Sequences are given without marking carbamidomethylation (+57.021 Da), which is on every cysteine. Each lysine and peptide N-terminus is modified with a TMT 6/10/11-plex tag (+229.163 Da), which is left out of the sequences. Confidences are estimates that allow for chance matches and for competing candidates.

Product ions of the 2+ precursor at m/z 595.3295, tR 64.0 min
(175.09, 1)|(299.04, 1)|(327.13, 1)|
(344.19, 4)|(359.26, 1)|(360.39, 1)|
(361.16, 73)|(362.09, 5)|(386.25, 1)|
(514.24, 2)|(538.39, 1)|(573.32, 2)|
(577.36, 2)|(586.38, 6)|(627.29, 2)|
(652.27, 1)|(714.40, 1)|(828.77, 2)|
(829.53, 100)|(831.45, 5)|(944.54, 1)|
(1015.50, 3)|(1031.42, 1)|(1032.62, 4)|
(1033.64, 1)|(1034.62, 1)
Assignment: GVQLSDWR
Confidence: secure, 99%
Calculated mass: 1188.6454 Da | Mass error: -0.8 ppm | Intensity explained: 87% | Bond coverage: 5 of 7 | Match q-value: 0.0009 | From protein: Mucin-5B (MUC5B, Q9HC84) | Location: 677-684 | Species: Homo sapiens | Precursor neutral mass: 1188.644 Da | Order taken from the database: G1-V2, L4-S5
Fragment ions:
175.09 y1
344.19 y2-NH3
361.16 y2
362.09 y2 isotope
386.25 b2
514.24 b3
586.38 precursor-H2O++
714.40 b5
829.53 b6
1015.50 b7

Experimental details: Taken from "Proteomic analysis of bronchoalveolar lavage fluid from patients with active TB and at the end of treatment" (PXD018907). organism=Homo sapiens. Recorded for this sample: material: bronchoalveolar lavage fluid supernatant; mixed groups: active TB pretreatment and end of treatment in one TMT set; extract: albumin and IgG depleted, C18 StageTip fractionated peptides; fraction: fraction 2. Cleaved with trypsin. Setup: Orbitrap Fusion Lumos, CID. The fragment scans are low resolution (about ±0.5 m/z).